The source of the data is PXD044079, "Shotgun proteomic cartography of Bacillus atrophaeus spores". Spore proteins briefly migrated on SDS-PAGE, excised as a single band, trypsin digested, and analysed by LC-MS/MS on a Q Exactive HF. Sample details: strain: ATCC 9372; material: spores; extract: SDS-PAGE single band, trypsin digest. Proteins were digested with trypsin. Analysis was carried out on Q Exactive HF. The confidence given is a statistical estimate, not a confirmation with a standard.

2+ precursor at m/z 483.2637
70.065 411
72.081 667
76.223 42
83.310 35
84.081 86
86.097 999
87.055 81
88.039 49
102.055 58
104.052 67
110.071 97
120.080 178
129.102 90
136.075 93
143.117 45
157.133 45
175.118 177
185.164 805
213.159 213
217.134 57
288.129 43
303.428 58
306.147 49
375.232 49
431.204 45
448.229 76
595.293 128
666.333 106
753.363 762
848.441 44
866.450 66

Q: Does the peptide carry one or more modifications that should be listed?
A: No reportable modification.

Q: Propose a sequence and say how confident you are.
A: VLSAFSWR (0.99)

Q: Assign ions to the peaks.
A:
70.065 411 unassigned
72.081 667 V immonium
76.223 42 unassigned
83.310 35 unassigned
84.081 86 unassigned
86.097 999 L/I immonium
87.055 81 unassigned
88.039 49 unassigned
102.055 58 unassigned
104.052 67 unassigned
110.071 97 unassigned
120.080 178 F immonium
129.102 90 unassigned
136.075 93 unassigned
143.117 45 unassigned
157.133 45 unassigned
175.118 177 y1
185.164 805 a2
213.159 213 b2
217.134 57 unassigned
288.129 43 unassigned
303.428 58 unassigned
306.147 49 unassigned
375.232 49 unassigned
431.204 45 y3-NH3
448.229 76 y3
595.293 128 y4
666.333 106 y5
753.363 762 y6
848.441 44 y7-H2O
866.450 66 y7